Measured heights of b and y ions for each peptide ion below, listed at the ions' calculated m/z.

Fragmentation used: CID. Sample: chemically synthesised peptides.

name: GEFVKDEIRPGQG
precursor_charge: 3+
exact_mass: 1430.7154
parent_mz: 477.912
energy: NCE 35
peakList:
  - x: 187.07
    rel: 13.7
    assignment: "b2"
  - x: 204.10
    rel: 0.5
    assignment: "y2"
  - x: 257.64
    rel: 0.2
    assignment: "y5^2"
  - x: 261.12
    rel: 1.0
    assignment: "y3"
  - x: 281.16
    rel: 0.1
    assignment: "b5^2"
  - x: 314.18
    rel: 0.6
    assignment: "y6^2"
  - x: 334.14
    rel: 3.9
    assignment: "b3"
  - x: 338.67
    rel: 0.6
    assignment: "b6^2"
  - x: 358.17
    rel: 12.3
    assignment: "y4"
  - x: 403.19
    rel: 4.0
    assignment: "b7^2"
  - x: 433.21
    rel: 2.6
    assignment: "b4"
  - x: 436.22
    rel: 0.5
    assignment: "y8^2"
  - x: 459.73
    rel: 10.1
    assignment: "b8^2"
  - x: 500.26
    rel: 2.9
    assignment: "y9^2"
  - x: 514.27
    rel: 4.9
    assignment: "y5"
  - x: 537.78
    rel: 25.1
    assignment: "b9^2"
  - x: 549.80
    rel: 9.4
    assignment: "y10^2"
  - x: 561.30
    rel: 0.7
    assignment: "b5"
  - x: 586.31
    rel: 6.3
    assignment: "b10^2"
  - x: 614.82
    rel: 35.0
    assignment: "b11^2"
  - x: 623.33
    rel: 100.0
    assignment: "y11^2"
  - x: 627.36
    rel: 1.6
    assignment: "y6"
  - x: 676.33
    rel: 0.5
    assignment: "b6"
  - x: 678.85
    rel: 45.6
    assignment: "b12^2"
  - x: 687.85
    rel: 0.6
    assignment: "y12^2"
  - x: 756.40
    rel: 0.2
    assignment: "y7"
  - x: 805.37
    rel: 2.3
    assignment: "b7"
  - x: 871.43
    rel: 0.1
    assignment: "y8"
  - x: 918.46
    rel: 0.1
    assignment: "b8"

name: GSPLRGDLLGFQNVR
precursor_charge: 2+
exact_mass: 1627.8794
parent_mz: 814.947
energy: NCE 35
peakList:
  - x: 242.11
    rel: 0.4
    assignment: "b3"
  - x: 274.19
    rel: 1.5
    assignment: "y2"
  - x: 342.18
    rel: 0.8
    assignment: "b7^2"
  - x: 355.20
    rel: 1.1
    assignment: "b4"
  - x: 388.23
    rel: 3.2
    assignment: "y3"
  - x: 417.24
    rel: 0.3
    assignment: "y7^2"
  - x: 455.26
    rel: 0.5
    assignment: "b9^2"
  - x: 511.30
    rel: 11.5
    assignment: "b5"
  - x: 516.29
    rel: 4.8
    assignment: "y4"
  - x: 531.29
    rel: 0.5
    assignment: "y9^2"
  - x: 557.31
    rel: 0.8
    assignment: "b11^2"
  - x: 568.32
    rel: 3.0
    assignment: "b6"
  - x: 621.34
    rel: 1.7
    assignment: "b12^2"
  - x: 637.85
    rel: 2.6
    assignment: "y11^2"
  - x: 663.36
    rel: 5.8
    assignment: "y5"
  - x: 678.36
    rel: 4.2
    assignment: "b13^2"
  - x: 683.35
    rel: 82.0
    assignment: "b7"
  - x: 694.39
    rel: 1.3
    assignment: "y12^2"
  - x: 720.38
    rel: 28.5
    assignment: "y6"
  - x: 727.89
    rel: 3.3
    assignment: "b14^2"
  - x: 742.92
    rel: 22.4
    assignment: "y13^2"
  - x: 786.44
    rel: 3.7
    assignment: "y14^2"
  - x: 796.43
    rel: 7.8
    assignment: "b8"
  - x: 833.46
    rel: 15.0
    assignment: "y7"
  - x: 909.52
    rel: 14.8
    assignment: "b9"
  - x: 946.55
    rel: 100.0
    assignment: "y8"
  - x: 966.54
    rel: 7.1
    assignment: "b10"
  - x: 1061.57
    rel: 6.3
    assignment: "y9"
  - x: 1113.61
    rel: 8.8
    assignment: "b11"
  - x: 1118.60
    rel: 37.5
    assignment: "y10"
  - x: 1241.66
    rel: 7.3
    assignment: "b12"
  - x: 1274.70
    rel: 0.2
    assignment: "y11"
  - x: 1355.71
    rel: 5.8
    assignment: "b13"
  - x: 1387.78
    rel: 0.3
    assignment: "y12"
  - x: 1454.78
    rel: 11.1
    assignment: "b14"
  - x: 1484.83
    rel: 0.4
    assignment: "y13"
  - x: 1571.87
    rel: 0.1
    assignment: "y14"

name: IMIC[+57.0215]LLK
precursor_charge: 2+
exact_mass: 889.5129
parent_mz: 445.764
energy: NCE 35
peakList:
  - x: 147.11
    rel: 1.9
    assignment: "y1"
  - x: 245.13
    rel: 24.3
    assignment: "b2"
  - x: 260.20
    rel: 1.6
    assignment: "y2"
  - x: 267.16
    rel: 0.1
    assignment: "y4^2"
  - x: 323.70
    rel: 0.8
    assignment: "y5^2"
  - x: 358.22
    rel: 1.9
    assignment: "b3"
  - x: 373.28
    rel: 0.8
    assignment: "y3"
  - x: 389.22
    rel: 1.4
    assignment: "y6^2"
  - x: 518.25
    rel: 0.7
    assignment: "b4"
  - x: 533.31
    rel: 8.3
    assignment: "y4"
  - x: 631.33
    rel: 2.4
    assignment: "b5"
  - x: 646.40
    rel: 100.0
    assignment: "y5"
  - x: 744.41
    rel: 5.1
    assignment: "b6"
  - x: 777.44
    rel: 12.2
    assignment: "y6"

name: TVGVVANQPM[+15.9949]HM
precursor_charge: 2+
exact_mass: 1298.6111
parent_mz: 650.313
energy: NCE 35
peakList:
  - x: 201.12
    rel: 5.6
    assignment: "b2"
  - x: 258.14
    rel: 7.8
    assignment: "b3"
  - x: 287.12
    rel: 4.6
    assignment: "y2"
  - x: 357.21
    rel: 16.3
    assignment: "b4"
  - x: 387.16
    rel: 0.4
    assignment: "y6^2"
  - x: 422.68
    rel: 1.5
    assignment: "y7^2"
  - x: 434.15
    rel: 2.1
    assignment: "y3"
  - x: 456.28
    rel: 9.9
    assignment: "b5"
  - x: 472.21
    rel: 6.2
    assignment: "y8^2"
  - x: 521.74
    rel: 3.1
    assignment: "y9^2"
  - x: 527.32
    rel: 5.8
    assignment: "b6"
  - x: 531.21
    rel: 100.0
    assignment: "y4"
  - x: 550.25
    rel: 34.5
    assignment: "y10^2"
  - x: 575.79
    rel: 9.3
    assignment: "b11^2"
  - x: 599.79
    rel: 1.4
    assignment: "y11^2"
  - x: 641.36
    rel: 10.2
    assignment: "b7"
  - x: 659.26
    rel: 4.0
    assignment: "y5"
  - x: 769.42
    rel: 35.7
    assignment: "b8"
  - x: 773.31
    rel: 35.6
    assignment: "y6"
  - x: 844.34
    rel: 60.8
    assignment: "y7"
  - x: 866.47
    rel: 0.8
    assignment: "b9"
  - x: 943.41
    rel: 76.2
    assignment: "y8"
  - x: 1013.51
    rel: 2.4
    assignment: "b10"
  - x: 1042.48
    rel: 2.7
    assignment: "y9"
  - x: 1099.50
    rel: 30.0
    assignment: "y10"
  - x: 1150.57
    rel: 0.3
    assignment: "b11"

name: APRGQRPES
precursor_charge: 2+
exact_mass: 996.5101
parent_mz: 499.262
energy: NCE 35
peakList:
  - x: 169.10
    rel: 1.1
    assignment: "b2"
  - x: 235.09
    rel: 1.2
    assignment: "y2"
  - x: 325.20
    rel: 8.8
    assignment: "b3"
  - x: 332.15
    rel: 10.9
    assignment: "y3"
  - x: 333.69
    rel: 31.9
    assignment: "b6^2"
  - x: 382.22
    rel: 13.8
    assignment: "b4"
  - x: 415.22
    rel: 19.6
    assignment: "y7^2"
  - x: 446.74
    rel: 100.0
    assignment: "b8^2"
  - x: 463.74
    rel: 6.2
    assignment: "y8^2"
  - x: 488.25
    rel: 6.1
    assignment: "y4"
  - x: 510.28
    rel: 4.7
    assignment: "b5"
  - x: 616.30
    rel: 3.2
    assignment: "y5"
  - x: 666.38
    rel: 6.4
    assignment: "b6"
  - x: 673.33
    rel: 19.1
    assignment: "y6"
  - x: 763.43
    rel: 1.0
    assignment: "b7"
  - x: 829.43
    rel: 0.4
    assignment: "y7"
  - x: 892.47
    rel: 1.1
    assignment: "b8"
  - x: 926.48
    rel: 0.1
    assignment: "y8"

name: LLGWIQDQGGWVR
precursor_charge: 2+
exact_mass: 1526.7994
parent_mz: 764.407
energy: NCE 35
peakList:
  - x: 227.18
    rel: 2.9
    assignment: "b2"
  - x: 274.19
    rel: 9.4
    assignment: "y2"
  - x: 284.20
    rel: 4.8
    assignment: "b3"
  - x: 409.20
    rel: 0.1
    assignment: "y7^2"
  - x: 460.27
    rel: 9.7
    assignment: "y3"
  - x: 470.28
    rel: 32.2
    assignment: "b4"
  - x: 473.23
    rel: 1.3
    assignment: "y8^2"
  - x: 517.29
    rel: 9.9
    assignment: "y4"
  - x: 529.77
    rel: 8.8
    assignment: "y9^2"
  - x: 574.31
    rel: 34.8
    assignment: "y5"
  - x: 583.36
    rel: 22.5
    assignment: "b5"
  - x: 622.81
    rel: 9.6
    assignment: "y10^2"
  - x: 651.32
    rel: 39.5
    assignment: "y11^2"
  - x: 702.37
    rel: 28.4
    assignment: "y6"
  - x: 707.86
    rel: 14.4
    assignment: "y12^2"
  - x: 711.42
    rel: 13.3
    assignment: "b6"
  - x: 817.40
    rel: 50.5
    assignment: "y7"
  - x: 826.45
    rel: 13.6
    assignment: "b7"
  - x: 945.45
    rel: 100.0
    assignment: "y8"
  - x: 954.50
    rel: 9.8
    assignment: "b8"
  - x: 1011.53
    rel: 5.0
    assignment: "b9"
  - x: 1058.54
    rel: 79.2
    assignment: "y9"
  - x: 1068.55
    rel: 3.7
    assignment: "b10"
  - x: 1244.62
    rel: 4.6
    assignment: "y10"
  - x: 1254.63
    rel: 6.2
    assignment: "b11"
  - x: 1301.64
    rel: 24.1
    assignment: "y11"
  - x: 1353.69
    rel: 9.5
    assignment: "b12"
  - x: 1414.72
    rel: 0.2
    assignment: "y12"

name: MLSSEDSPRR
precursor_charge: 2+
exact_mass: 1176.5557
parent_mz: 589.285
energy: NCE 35
peakList:
  - x: 175.12
    rel: 6.7
    assignment: "y1"
  - x: 245.13
    rel: 7.4
    assignment: "b2"
  - x: 315.67
    rel: 3.0
    assignment: "y5^2"
  - x: 331.22
    rel: 1.6
    assignment: "y2"
  - x: 332.16
    rel: 6.8
    assignment: "b3"
  - x: 380.19
    rel: 0.7
    assignment: "y6^2"
  - x: 419.20
    rel: 12.2
    assignment: "b4"
  - x: 423.71
    rel: 3.9
    assignment: "y7^2"
  - x: 428.27
    rel: 4.3
    assignment: "y3"
  - x: 467.22
    rel: 12.9
    assignment: "y8^2"
  - x: 502.23
    rel: 0.7
    assignment: "b9^2"
  - x: 515.30
    rel: 100.0
    assignment: "y4"
  - x: 523.76
    rel: 6.1
    assignment: "y9^2"
  - x: 548.24
    rel: 3.1
    assignment: "b5"
  - x: 630.33
    rel: 6.4
    assignment: "y5"
  - x: 663.27
    rel: 36.2
    assignment: "b6"
  - x: 750.30
    rel: 0.7
    assignment: "b7"
  - x: 759.37
    rel: 2.0
    assignment: "y6"
  - x: 846.41
    rel: 1.3
    assignment: "y7"
  - x: 847.35
    rel: 0.5
    assignment: "b8"
  - x: 933.44
    rel: 3.1
    assignment: "y8"
  - x: 1003.45
    rel: 9.6
    assignment: "b9"

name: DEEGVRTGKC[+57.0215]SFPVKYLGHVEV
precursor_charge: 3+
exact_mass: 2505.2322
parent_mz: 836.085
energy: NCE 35
peakList:
  - x: 242.13
    rel: 1.0
    assignment: "y4^2"
  - x: 245.08
    rel: 5.4
    assignment: "b2"
  - x: 247.13
    rel: 0.4
    assignment: "y2"
  - x: 327.18
    rel: 0.9
    assignment: "y6^2"
  - x: 346.20
    rel: 5.5
    assignment: "y3"
  - x: 374.12
    rel: 3.0
    assignment: "b3"
  - x: 394.18
    rel: 100.0
    assignment: "b7^2"
  - x: 431.14
    rel: 7.1
    assignment: "b4"
  - x: 483.26
    rel: 2.0
    assignment: "y4"
  - x: 522.30
    rel: 1.5
    assignment: "y9^2"
  - x: 530.21
    rel: 7.6
    assignment: "b5"
  - x: 540.28
    rel: 9.0
    assignment: "y5"
  - x: 566.76
    rel: 12.1
    assignment: "b10^2"
  - x: 570.82
    rel: 20.8
    assignment: "y10^2"
  - x: 610.27
    rel: 6.5
    assignment: "b11^2"
  - x: 644.36
    rel: 12.8
    assignment: "y11^2"
  - x: 653.36
    rel: 9.0
    assignment: "y6"
  - x: 683.81
    rel: 41.9
    assignment: "b12^2"
  - x: 686.31
    rel: 29.5
    assignment: "b6"
  - x: 767.89
    rel: 29.1
    assignment: "y13^2"
  - x: 781.87
    rel: 20.2
    assignment: "b14^2"
  - x: 816.43
    rel: 27.0
    assignment: "y7"
  - x: 844.38
    rel: 7.0
    assignment: "b8"
  - x: 845.91
    rel: 5.8
    assignment: "b15^2"
  - x: 860.45
    rel: 3.8
    assignment: "y15^2"
  - x: 910.97
    rel: 4.3
    assignment: "y16^2"
  - x: 944.52
    rel: 24.0
    assignment: "y8"
  - x: 972.47
    rel: 19.9
    assignment: "b9"
  - x: 983.99
    rel: 31.3
    assignment: "b17^2"
  - x: 1012.50
    rel: 21.7
    assignment: "b18^2"
  - x: 1038.56
    rel: 11.2
    assignment: "y18^2"
  - x: 1043.59
    rel: 6.1
    assignment: "y9"
  - x: 1067.07
    rel: 11.4
    assignment: "y19^2"
  - x: 1081.03
    rel: 80.7
    assignment: "b19^2"
  - x: 1130.56
    rel: 47.7
    assignment: "b20^2"
  - x: 1131.59
    rel: 27.9
    assignment: "y20^2"
  - x: 1132.51
    rel: 8.9
    assignment: "b10"
  - x: 1140.64
    rel: 52.7
    assignment: "y10"
  - x: 1219.54
    rel: 3.2
    assignment: "b11"
  - x: 1287.71
    rel: 5.6
    assignment: "y11"
  - x: 1366.61
    rel: 17.5
    assignment: "b12"
  - x: 1374.74
    rel: 3.8
    assignment: "y12"
  - x: 1534.77
    rel: 0.7
    assignment: "y13"
  - x: 1562.73
    rel: 1.6
    assignment: "b14"

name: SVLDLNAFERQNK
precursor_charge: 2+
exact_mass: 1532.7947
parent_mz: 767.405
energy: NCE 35
peakList:
  - x: 261.16
    rel: 5.5
    assignment: "y2"
  - x: 300.19
    rel: 3.7
    assignment: "b3"
  - x: 389.21
    rel: 3.5
    assignment: "y3"
  - x: 411.22
    rel: 1.5
    assignment: "y6^2"
  - x: 415.22
    rel: 14.2
    assignment: "b4"
  - x: 446.74
    rel: 2.9
    assignment: "y7^2"
  - x: 503.76
    rel: 3.3
    assignment: "y8^2"
  - x: 528.30
    rel: 19.2
    assignment: "b5"
  - x: 545.32
    rel: 64.8
    assignment: "y4"
  - x: 560.30
    rel: 54.0
    assignment: "y9^2"
  - x: 573.30
    rel: 1.0
    assignment: "b10^2"
  - x: 617.81
    rel: 25.6
    assignment: "y10^2"
  - x: 637.33
    rel: 2.6
    assignment: "b11^2"
  - x: 642.35
    rel: 4.8
    assignment: "b6"
  - x: 674.35
    rel: 100.0
    assignment: "y11^2"
  - x: 674.36
    rel: 100.0
    assignment: "y5"
  - x: 694.35
    rel: 5.3
    assignment: "b12^2"
  - x: 713.38
    rel: 12.8
    assignment: "b7"
  - x: 723.89
    rel: 5.4
    assignment: "y12^2"
  - x: 821.43
    rel: 42.3
    assignment: "y6"
  - x: 860.45
    rel: 6.5
    assignment: "b8"
  - x: 892.46
    rel: 37.4
    assignment: "y7"
  - x: 989.49
    rel: 33.9
    assignment: "b9"
  - x: 1006.51
    rel: 58.9
    assignment: "y8"
  - x: 1119.59
    rel: 19.7
    assignment: "y9"
  - x: 1145.59
    rel: 16.1
    assignment: "b10"
  - x: 1234.62
    rel: 18.6
    assignment: "y10"
  - x: 1273.65
    rel: 18.0
    assignment: "b11"
  - x: 1347.70
    rel: 9.3
    assignment: "y11"
  - x: 1387.70
    rel: 13.6
    assignment: "b12"